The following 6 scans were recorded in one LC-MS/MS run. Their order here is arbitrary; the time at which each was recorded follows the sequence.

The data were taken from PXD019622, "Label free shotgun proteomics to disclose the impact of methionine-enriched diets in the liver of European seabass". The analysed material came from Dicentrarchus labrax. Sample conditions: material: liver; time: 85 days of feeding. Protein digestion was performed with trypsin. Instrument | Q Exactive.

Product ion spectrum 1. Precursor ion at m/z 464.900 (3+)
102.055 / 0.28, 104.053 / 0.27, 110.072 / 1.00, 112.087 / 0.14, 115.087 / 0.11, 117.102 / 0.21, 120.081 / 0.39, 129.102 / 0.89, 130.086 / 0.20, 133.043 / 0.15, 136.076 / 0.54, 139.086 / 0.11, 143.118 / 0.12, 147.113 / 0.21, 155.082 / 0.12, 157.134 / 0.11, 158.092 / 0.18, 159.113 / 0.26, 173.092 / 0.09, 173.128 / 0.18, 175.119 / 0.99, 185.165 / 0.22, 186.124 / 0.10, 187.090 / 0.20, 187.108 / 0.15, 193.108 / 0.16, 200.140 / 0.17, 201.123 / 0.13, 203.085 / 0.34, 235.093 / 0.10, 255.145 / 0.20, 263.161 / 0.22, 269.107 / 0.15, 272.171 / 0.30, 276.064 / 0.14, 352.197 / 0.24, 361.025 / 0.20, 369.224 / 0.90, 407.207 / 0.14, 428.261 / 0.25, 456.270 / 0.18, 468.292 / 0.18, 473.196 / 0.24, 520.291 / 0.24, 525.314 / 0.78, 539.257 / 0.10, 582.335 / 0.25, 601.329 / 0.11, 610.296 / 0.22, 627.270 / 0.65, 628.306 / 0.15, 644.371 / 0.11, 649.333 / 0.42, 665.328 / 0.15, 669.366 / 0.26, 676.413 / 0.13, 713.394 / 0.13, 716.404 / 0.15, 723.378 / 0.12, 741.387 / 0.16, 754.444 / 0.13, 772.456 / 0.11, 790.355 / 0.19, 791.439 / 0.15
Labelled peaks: 104.05 (immonium M), 110.07 (immonium H), 112.09 (immonium R-NH3), 120.08 (immonium F), 158.09 (y1-NH3), 175.12 (y1), 255.15 (y2-NH3), 269.11 (b2), 272.17 (y2), 352.20 (y3-NH3), 369.22 (y3), 468.29 (y4), 473.20 (b4), 582.34 (y5), 627.27 (b6), 669.37 (y6)
Best hit: HMFGPGPSNVPPR
How sure: very high
RT (min): 38.9

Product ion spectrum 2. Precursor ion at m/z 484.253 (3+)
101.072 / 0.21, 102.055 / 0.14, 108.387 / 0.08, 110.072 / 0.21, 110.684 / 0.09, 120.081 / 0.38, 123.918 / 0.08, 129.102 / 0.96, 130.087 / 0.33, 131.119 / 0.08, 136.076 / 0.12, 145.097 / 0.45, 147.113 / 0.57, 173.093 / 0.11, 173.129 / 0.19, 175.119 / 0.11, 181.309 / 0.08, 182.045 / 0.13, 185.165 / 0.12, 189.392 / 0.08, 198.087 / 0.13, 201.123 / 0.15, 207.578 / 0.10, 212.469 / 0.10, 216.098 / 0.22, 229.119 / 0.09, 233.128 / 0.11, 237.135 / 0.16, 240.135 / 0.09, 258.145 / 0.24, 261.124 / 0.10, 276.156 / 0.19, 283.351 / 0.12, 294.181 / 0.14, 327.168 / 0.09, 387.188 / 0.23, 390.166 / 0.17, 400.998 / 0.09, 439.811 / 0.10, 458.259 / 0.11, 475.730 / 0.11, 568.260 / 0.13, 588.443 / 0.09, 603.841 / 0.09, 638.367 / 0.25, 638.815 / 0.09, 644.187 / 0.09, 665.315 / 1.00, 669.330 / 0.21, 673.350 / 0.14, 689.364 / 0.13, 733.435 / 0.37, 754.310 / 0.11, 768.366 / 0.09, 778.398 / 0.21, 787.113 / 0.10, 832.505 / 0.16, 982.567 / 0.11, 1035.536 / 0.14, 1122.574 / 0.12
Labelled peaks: 101.07 (immonium Q), 102.06 (immonium E), 129.10 (y1-H2O), 130.09 (y1-NH3), 136.08 (immonium Y), 147.11 (y1), 173.13 (a2), 201.12 (b2), 258.15 (y2-H2O), 276.16 (y2), 387.19 (y3-H2O), 390.17 (PYE internal), 458.26 (SEKL internal), 568.26 (y4), 665.32 (y5), 669.33 (y11(2+)), 673.35 (b6), 778.40 (y6), 1035.54 (y8), 1122.57 (y9)
Best hit: LSQSEKLPYEEK
How sure: very high
RT (min): 30.0

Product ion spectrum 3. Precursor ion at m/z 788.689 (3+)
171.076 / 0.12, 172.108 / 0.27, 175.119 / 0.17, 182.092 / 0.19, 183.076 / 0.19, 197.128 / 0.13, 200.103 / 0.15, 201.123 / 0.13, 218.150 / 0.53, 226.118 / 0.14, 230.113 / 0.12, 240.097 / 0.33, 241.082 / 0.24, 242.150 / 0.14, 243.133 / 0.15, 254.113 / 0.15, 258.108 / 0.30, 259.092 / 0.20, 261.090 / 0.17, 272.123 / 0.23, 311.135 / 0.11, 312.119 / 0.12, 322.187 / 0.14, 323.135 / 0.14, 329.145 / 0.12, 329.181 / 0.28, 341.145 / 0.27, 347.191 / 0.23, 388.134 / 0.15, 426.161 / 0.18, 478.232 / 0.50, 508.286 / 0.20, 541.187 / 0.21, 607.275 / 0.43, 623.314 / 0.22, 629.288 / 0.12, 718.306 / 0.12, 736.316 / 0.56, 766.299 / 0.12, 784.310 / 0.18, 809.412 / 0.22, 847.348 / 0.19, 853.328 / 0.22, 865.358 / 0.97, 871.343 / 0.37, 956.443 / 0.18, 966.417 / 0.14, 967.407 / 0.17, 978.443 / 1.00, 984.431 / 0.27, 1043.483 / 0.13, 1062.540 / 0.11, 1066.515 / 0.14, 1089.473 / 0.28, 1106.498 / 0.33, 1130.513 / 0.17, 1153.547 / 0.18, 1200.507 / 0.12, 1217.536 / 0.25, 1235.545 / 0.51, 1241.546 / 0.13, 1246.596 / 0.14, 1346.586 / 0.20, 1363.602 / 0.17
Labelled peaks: 172.11 (a2), 182.09 (b2-H2O), 183.08 (b2-NH3), 200.10 (b2), 201.12 (y2-NH3), 218.15 (y2), 230.11 (QE-CO internal), 240.10 (QE-H2O internal), 241.08 (EE-H2O internal), 242.15 (LQ internal), 243.13 (LE internal), 258.11 (QE internal), 259.09 (EE internal), 261.09 (EM internal), 311.14 (b3-H2O), 312.12 (b3-NH3), 329.15 (b3), 329.18 (y3-H2O), 347.19 (y3), 388.13 (EEE internal), 426.16 (b4-H2O), 478.23 (y4), 541.19 (b5-H2O), 607.28 (y5), 718.31 (y6-H2O), 736.32 (y6), 784.31 (b7-NH3), 847.35 (y7-H2O), 865.36 (y7), 871.34 (b8-NH3), 978.44 (y8), 984.43 (b9-NH3), 1089.47 (y9-NH3), 1106.50 (y9), 1217.54 (y10-H2O), 1235.55 (y10), 1346.59 (y11-NH3), 1363.60 (y11)
Best hit: QAEDDKNSLQEQLEEEMEAK
How sure: very high
RT (min): 89.7

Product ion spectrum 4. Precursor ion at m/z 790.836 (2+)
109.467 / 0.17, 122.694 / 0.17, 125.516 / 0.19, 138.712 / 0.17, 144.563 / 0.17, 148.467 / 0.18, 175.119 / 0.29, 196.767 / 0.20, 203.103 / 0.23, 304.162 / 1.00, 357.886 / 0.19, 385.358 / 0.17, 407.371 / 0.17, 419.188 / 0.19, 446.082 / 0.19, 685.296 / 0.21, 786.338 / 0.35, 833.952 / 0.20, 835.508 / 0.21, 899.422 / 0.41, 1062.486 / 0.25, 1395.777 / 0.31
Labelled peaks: 175.12 (y1), 203.10 (a2), 304.16 (y2), 419.19 (y3), 685.30 (y5), 786.34 (y6), 899.42 (y7), 1062.49 (y8)
Best hit: TEQC(cam)YLTHEDER
How sure: very high
RT (min): 24.0

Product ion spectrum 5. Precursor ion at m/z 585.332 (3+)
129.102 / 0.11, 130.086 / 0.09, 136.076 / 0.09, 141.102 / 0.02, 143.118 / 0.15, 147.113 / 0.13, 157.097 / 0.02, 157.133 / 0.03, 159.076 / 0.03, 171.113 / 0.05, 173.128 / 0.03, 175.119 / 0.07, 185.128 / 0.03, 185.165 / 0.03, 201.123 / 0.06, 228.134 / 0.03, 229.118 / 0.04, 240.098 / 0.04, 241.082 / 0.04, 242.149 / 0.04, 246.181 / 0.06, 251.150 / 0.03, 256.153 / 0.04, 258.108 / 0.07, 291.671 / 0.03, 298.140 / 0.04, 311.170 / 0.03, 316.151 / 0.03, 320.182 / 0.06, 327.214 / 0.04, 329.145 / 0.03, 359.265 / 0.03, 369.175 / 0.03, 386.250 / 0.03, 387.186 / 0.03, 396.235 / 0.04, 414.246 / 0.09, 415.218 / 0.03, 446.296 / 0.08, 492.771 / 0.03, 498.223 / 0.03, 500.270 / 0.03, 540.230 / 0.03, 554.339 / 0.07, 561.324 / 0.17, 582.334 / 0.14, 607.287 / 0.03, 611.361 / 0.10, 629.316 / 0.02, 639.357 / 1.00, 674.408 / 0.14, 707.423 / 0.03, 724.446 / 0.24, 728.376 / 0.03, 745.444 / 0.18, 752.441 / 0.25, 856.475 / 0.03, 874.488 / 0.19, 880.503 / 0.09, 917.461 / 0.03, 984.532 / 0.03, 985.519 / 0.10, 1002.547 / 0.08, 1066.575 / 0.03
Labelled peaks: 129.10 (y1-H2O), 130.09 (y1-NH3), 143.12 (AV-CO internal), 147.11 (y1), 157.13 (AI-CO internal), 171.11 (AV internal), 173.13 (SL-CO internal), 185.13 (AI internal), 201.12 (SL internal), 229.12 (ID internal), 240.10 (QE-H2O internal), 242.15 (LQ internal), 246.18 (y2), 256.15 (b5(2+)), 258.11 (QE internal), 291.67 (b6(2+)), 298.14 (IDS-H2O internal), 316.15 (IDS internal), 320.18 (b7(2+)), 327.21 (b3), 329.15 (QEA internal), 359.27 (y3), 386.25 (a4), 387.19 (AIDS internal), 396.24 (b4-H2O), 414.25 (b4), 415.22 (DSLV internal), 446.30 (y4), 492.77 (y9-H2O(2+)), 554.34 (a6), 561.32 (y5), 582.33 (b6), 611.36 (a7), 639.36 (b7), 674.41 (y6), 724.45 (a8), 745.44 (y7), 752.44 (b8), 856.48 (y8-H2O), 874.49 (y8), 880.50 (b9), 984.53 (y9-H2O), 985.52 (y9-NH3), 1002.55 (y9)
Best hit: RAVSPAGLQEAIDSLVK
How sure: very high
RT (min): 113.2

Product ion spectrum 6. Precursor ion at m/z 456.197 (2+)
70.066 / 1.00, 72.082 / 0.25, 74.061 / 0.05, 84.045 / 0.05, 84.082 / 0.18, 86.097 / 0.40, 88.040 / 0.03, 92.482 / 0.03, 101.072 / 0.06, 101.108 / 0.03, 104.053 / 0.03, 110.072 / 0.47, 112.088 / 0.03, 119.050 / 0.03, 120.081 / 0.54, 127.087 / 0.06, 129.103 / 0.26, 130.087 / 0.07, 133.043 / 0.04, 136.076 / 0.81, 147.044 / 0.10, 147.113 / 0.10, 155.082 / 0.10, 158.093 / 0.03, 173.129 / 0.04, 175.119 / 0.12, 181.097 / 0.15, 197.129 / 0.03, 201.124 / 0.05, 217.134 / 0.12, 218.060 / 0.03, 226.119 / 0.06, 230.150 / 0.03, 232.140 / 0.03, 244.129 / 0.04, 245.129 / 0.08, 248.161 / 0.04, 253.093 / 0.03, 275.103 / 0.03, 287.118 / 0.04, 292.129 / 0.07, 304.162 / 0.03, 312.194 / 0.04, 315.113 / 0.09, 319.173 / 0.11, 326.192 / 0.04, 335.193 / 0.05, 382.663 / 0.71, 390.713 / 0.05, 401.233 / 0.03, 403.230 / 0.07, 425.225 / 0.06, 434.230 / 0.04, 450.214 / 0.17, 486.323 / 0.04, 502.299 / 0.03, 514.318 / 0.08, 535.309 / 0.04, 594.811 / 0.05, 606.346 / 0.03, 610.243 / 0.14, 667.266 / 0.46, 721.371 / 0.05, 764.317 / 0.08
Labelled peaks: 70.07 (immonium P), 104.05 (immonium M), 112.09 (immonium R-NH3), 120.08 (immonium F), 127.09 (PG-CO internal), 133.04 (immonium C(cam)), 155.08 (PG internal), 158.09 (y1-NH3), 175.12 (y1), 217.13 (a2), 218.06 (GC(cam) internal), 232.14 (y2), 245.13 (b2), 315.11 (PGC(cam) internal), 319.17 (y3), 382.66 (y7(2+)), 450.21 (y4), 610.24 (y5), 667.27 (y6), 764.32 (y7)
Best hit: FPGC(cam)MSGR
How sure: very high
RT (min): 32.5